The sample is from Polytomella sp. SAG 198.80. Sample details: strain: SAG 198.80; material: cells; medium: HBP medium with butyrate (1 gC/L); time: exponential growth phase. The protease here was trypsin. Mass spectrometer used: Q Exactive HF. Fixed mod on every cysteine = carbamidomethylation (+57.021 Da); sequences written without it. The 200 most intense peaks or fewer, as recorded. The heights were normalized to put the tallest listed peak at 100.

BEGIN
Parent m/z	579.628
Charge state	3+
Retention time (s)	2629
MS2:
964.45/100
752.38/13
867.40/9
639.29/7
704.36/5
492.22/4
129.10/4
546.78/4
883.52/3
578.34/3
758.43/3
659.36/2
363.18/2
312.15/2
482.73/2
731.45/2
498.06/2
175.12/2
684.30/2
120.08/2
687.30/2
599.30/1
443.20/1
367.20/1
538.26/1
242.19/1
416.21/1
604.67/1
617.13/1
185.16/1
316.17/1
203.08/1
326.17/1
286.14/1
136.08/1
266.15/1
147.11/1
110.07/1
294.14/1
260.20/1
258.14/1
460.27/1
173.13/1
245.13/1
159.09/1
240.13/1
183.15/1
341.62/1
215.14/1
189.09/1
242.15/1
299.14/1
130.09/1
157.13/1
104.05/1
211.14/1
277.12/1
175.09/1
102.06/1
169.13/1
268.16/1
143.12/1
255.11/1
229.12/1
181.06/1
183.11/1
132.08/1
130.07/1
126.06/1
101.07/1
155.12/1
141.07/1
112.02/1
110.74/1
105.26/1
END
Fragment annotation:
  175.12 y1
  363.18 y3
  492.22 y4
  639.29 y5
  752.38 y6
  867.40 y7
  964.45 y8
  482.73 y8^2+
  546.78 y9^2+
  704.36 y12^2+
  538.26 y9-NH3^2+
  312.15 b3-H2O
  443.20 b4-H2O
  102.06 a1
  189.09 a2
  175.09 int MA-CO
  203.08 int MA
  229.12 int DL
  242.19 int LK
  245.13 int IM
  277.12 int FE
  316.17 int IMA
  326.17 int PDL
  104.05 imm(M)
  120.08 imm(F)
Peptide: ESIMALKPDLFEGMR, probability 0.99
Molecular formula: C76H125N19O23S2; Theoretical neutral mass: 1735.8637 Da; Bonds covered: 9 of 14; Residues whose order the peaks leave open: E1-I3, M4-L6, G13-M14